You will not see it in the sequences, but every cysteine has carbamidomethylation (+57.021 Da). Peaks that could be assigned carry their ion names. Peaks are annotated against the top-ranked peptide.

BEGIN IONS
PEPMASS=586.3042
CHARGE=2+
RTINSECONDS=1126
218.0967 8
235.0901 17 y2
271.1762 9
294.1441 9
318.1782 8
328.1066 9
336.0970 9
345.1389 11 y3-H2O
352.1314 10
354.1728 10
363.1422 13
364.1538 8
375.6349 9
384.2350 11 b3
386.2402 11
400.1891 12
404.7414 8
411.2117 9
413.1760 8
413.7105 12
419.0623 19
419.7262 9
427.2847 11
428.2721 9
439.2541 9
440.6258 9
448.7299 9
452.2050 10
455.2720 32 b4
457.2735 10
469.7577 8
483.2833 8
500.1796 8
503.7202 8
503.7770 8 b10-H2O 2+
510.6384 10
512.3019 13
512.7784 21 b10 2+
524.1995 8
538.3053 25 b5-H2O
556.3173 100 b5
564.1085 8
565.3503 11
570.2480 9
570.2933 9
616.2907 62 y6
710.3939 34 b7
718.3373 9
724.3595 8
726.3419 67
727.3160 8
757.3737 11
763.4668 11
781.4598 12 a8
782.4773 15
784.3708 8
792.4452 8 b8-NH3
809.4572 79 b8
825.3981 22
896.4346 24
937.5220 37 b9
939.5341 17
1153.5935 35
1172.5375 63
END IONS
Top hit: RLNATPGVQSE
Match confidence: near certain, 99%
Lower-ranked matches: none
Formula: C48H82N16O18; Calculated monoisotopic mass: 1170.5993 Da; Precursor error: -4.7 ppm; Backbone bonds with an ion: 7 of 10; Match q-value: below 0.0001; Source protein: Glycosyltransferase (CCNA_01066, A0A0H3C6E6)

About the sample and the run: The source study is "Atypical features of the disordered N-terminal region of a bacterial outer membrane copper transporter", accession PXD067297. Species: Caulobacter vibrioides NA1000. Conditions of this sample: strain: NA1000; medium: PYE. Digestion of the proteins employed trypsin. Spectrometer: timsTOF Pro.